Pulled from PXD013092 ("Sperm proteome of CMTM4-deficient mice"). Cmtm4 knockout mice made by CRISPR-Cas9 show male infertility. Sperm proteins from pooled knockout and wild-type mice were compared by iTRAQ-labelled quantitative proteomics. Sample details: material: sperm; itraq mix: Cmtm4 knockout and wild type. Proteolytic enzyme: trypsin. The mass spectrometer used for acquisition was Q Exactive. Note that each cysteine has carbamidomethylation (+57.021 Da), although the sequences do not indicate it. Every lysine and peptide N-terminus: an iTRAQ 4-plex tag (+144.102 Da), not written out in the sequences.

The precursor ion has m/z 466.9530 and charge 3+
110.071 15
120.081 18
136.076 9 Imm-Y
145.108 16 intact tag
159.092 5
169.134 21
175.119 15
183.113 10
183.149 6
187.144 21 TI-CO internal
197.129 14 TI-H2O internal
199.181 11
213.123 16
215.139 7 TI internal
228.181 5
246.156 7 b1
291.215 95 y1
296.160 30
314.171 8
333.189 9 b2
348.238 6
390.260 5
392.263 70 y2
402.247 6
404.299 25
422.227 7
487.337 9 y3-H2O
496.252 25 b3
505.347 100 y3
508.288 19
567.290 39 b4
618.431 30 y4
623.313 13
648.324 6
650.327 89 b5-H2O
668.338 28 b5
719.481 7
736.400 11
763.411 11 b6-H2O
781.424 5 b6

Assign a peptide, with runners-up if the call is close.
TSYATIILTK
How sure: secure, 99%

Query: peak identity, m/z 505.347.
The peak at m/z 505.347 is y3: the last 3 residues (LTK), charge 1+.

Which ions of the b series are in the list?
b1, b2, b3, b4, b5 and b6.